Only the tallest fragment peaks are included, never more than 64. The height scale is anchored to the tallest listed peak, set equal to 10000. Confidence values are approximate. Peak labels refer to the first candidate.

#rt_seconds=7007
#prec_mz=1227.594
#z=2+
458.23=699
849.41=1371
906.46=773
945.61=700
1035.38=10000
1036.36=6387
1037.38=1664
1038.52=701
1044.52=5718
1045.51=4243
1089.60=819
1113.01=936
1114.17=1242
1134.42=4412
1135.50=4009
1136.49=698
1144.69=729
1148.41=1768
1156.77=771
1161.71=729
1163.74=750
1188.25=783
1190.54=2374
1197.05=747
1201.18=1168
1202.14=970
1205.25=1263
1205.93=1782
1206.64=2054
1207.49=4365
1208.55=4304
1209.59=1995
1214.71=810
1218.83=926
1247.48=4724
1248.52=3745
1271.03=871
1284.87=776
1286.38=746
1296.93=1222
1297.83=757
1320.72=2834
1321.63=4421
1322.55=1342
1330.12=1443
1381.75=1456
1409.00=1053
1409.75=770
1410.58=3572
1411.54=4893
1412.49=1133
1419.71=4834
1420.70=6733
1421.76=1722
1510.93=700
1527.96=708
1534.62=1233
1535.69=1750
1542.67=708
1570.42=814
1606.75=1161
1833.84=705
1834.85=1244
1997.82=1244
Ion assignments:
b3 849.41
b5 1035.38
b5 iso1 1036.36
y10 1044.52
y10 iso1 1045.51
b6 1134.42
b6 iso1 1135.50
y11-NH3 1190.54
y11 1207.49
precursor-H2O(2+) 1218.83
b7 1247.48
b7 iso1 1248.52
y12 1320.72
b8 1410.58
y13 1419.71
y14 1534.62
y16 1833.84
Ranked matches: {"[TMT6plex]-C[Nethylmaleimide]YC[Nethylmaleimide]ADVIYPMAVVATAER": "90%"}
Formula: C106[13C]4H169N24[15N]O32S3
Matched intensity: 50%
Order not fixed by the main ion series: C1-Y2, P9-R18

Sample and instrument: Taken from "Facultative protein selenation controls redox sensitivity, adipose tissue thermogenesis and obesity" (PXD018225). The sample was taken from Mus musculus. Cleaved with trypsin. Instrument used: LTQ Orbitrap Velos. Fragmentation used: CID. Expect fragment mass errors of up to 0.5 m/z.